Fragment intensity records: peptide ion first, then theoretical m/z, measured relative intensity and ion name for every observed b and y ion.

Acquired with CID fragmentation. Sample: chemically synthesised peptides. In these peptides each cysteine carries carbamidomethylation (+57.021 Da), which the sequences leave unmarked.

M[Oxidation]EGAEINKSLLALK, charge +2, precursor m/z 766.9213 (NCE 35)
<peaks>
1. mz=644.434; intensity=1000; ion=y6
2. mz=999.656; intensity=700; ion=y9
3. mz=886.572; intensity=590; ion=y8
4. mz=628.882; intensity=450; ion=y12²⁺
5. mz=889.408; intensity=380; ion=b8
6. mz=647.271; intensity=370; ion=b6
7. mz=1128.699; intensity=370; ion=y10
8. mz=693.869; intensity=360; ion=b13²⁺
9. mz=1256.757; intensity=330; ion=y12
10. mz=331.234; intensity=320; ion=y3
11. mz=1089.525; intensity=320; ion=b10
12. mz=545.266; intensity=270; ion=b10²⁺
13. mz=444.318; intensity=230; ion=y4
14. mz=260.197; intensity=220; ion=y2
15. mz=601.808; intensity=200; ion=b11²⁺
16. mz=1273.646; intensity=200; ion=b12
17. mz=405.144; intensity=190; ion=b4
18. mz=534.186; intensity=180; ion=b5
19. mz=1202.609; intensity=180; ion=b11
20. mz=1199.736; intensity=170; ion=y11
21. mz=488.724; intensity=160; ion=b9²⁺
22. mz=500.332; intensity=150; ion=y9²⁺
23. mz=557.402; intensity=150; ion=y5
24. mz=637.326; intensity=140; ion=b12²⁺
25. mz=277.085; intensity=130; ion=b2
26. mz=445.208; intensity=130; ion=b8²⁺
27. mz=564.853; intensity=120; ion=y10²⁺
28. mz=1386.730; intensity=110; ion=b13
29. mz=600.372; intensity=100; ion=y11²⁺
30. mz=334.107; intensity=80; ion=b3
31. mz=976.440; intensity=80; ion=b9
32. mz=772.529; intensity=40; ion=y7
33. mz=1385.800; intensity=40; ion=y13
</peaks>

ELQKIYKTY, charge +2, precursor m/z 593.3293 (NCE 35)
<peaks>
1. mz=502.792; intensity=1000; ion=b8²⁺
2. mz=903.530; intensity=684; ion=b7
3. mz=283.129; intensity=631; ion=y2
4. mz=574.287; intensity=421; ion=y4
5. mz=815.466; intensity=421; ion=y6
6. mz=775.435; intensity=368; ion=b6
7. mz=472.266; intensity=316; ion=y7²⁺
8. mz=612.372; intensity=316; ion=b5
9. mz=687.371; intensity=316; ion=y5
10. mz=411.224; intensity=263; ion=y3
11. mz=528.808; intensity=263; ion=y8²⁺
12. mz=943.525; intensity=211; ion=y7
13. mz=182.081; intensity=158; ion=y1
14. mz=371.193; intensity=105; ion=b3
15. mz=499.287; intensity=105; ion=b4
</peaks>

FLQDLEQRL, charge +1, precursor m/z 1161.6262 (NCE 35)
<peaks>
1. mz=658.388; intensity=1000; ion=y5
2. mz=416.262; intensity=350; ion=y3
3. mz=1030.532; intensity=310; ion=b8
4. mz=545.304; intensity=240; ion=y4
5. mz=773.415; intensity=80; ion=y6
6. mz=746.372; intensity=50; ion=b6
7. mz=504.245; intensity=30; ion=b4
8. mz=617.329; intensity=30; ion=b5
9. mz=874.430; intensity=30; ion=b7
10. mz=1014.558; intensity=30; ion=y8
11. mz=901.474; intensity=20; ion=y7
</peaks>

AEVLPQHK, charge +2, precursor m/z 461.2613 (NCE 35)
<peaks>
1. mz=509.283; intensity=1000; ion=y4
2. mz=300.155; intensity=480; ion=b3
3. mz=721.436; intensity=400; ion=y6
4. mz=622.367; intensity=360; ion=y5
5. mz=201.087; intensity=340; ion=b2
6. mz=361.221; intensity=340; ion=y6²⁺
7. mz=510.292; intensity=230; ion=b5
8. mz=413.239; intensity=210; ion=b4
9. mz=425.743; intensity=80; ion=y7²⁺
10. mz=775.410; intensity=60; ion=b7
11. mz=284.172; intensity=50; ion=y2
12. mz=255.145; intensity=40; ion=y4²⁺
13. mz=412.230; intensity=40; ion=y3
14. mz=147.113; intensity=20; ion=y1
15. mz=388.208; intensity=20; ion=b7²⁺
16. mz=311.687; intensity=10; ion=y5²⁺
</peaks>

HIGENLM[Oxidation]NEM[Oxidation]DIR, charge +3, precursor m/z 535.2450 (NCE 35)
<peaks>
1. mz=406.192; intensity=1000; ion=b7²⁺
2. mz=793.351; intensity=830; ion=y6
3. mz=664.341; intensity=760; ion=b6
4. mz=470.697; intensity=580; ion=y7²⁺
5. mz=551.257; intensity=490; ion=b5
6. mz=397.179; intensity=480; ion=y6²⁺
7. mz=715.308; intensity=470; ion=b12²⁺
8. mz=288.203; intensity=440; ion=y2
9. mz=550.265; intensity=440; ion=y4
10. mz=527.735; intensity=380; ion=b9²⁺
11. mz=527.239; intensity=330; ion=y8²⁺
12. mz=811.377; intensity=290; ion=b7
13. mz=658.766; intensity=280; ion=b11²⁺
14. mz=679.308; intensity=250; ion=y5
15. mz=463.213; intensity=190; ion=b8²⁺
16. mz=175.119; intensity=180; ion=y1
17. mz=332.674; intensity=170; ion=b6²⁺
18. mz=403.230; intensity=170; ion=y3
19. mz=940.386; intensity=150; ion=y7
20. mz=601.252; intensity=130; ion=b10²⁺
21. mz=677.292; intensity=70; ion=y11²⁺
22. mz=251.150; intensity=50; ion=b2
23. mz=437.214; intensity=50; ion=b4
24. mz=276.132; intensity=40; ion=b5²⁺
25. mz=340.158; intensity=40; ion=y5²⁺
26. mz=584.260; intensity=40; ion=y9²⁺
27. mz=925.420; intensity=40; ion=b8
28. mz=1054.462; intensity=30; ion=b9
29. mz=308.172; intensity=20; ion=b3
30. mz=733.834; intensity=20; ion=y12²⁺
</peaks>

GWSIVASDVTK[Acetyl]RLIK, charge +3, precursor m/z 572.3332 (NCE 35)
<peaks>
1. mz=736.446; intensity=1000; ion=y13²⁺
2. mz=784.943; intensity=230; ion=b14²⁺
3. mz=551.335; intensity=190; ion=y9²⁺
4. mz=636.388; intensity=180; ion=y11²⁺
5. mz=728.401; intensity=160; ion=b13²⁺
6. mz=244.108; intensity=140; ion=b2
7. mz=586.854; intensity=140; ion=y10²⁺
8. mz=692.930; intensity=70; ion=y12²⁺
9. mz=331.140; intensity=20; ion=b3
10. mz=444.224; intensity=20; ion=b4
11. mz=507.819; intensity=20; ion=y8²⁺
12. mz=543.293; intensity=20; ion=b5
13. mz=187.144; intensity=10; ion=y3²⁺
14. mz=450.305; intensity=10; ion=y7²⁺
15. mz=614.330; intensity=10; ion=b6
</peaks>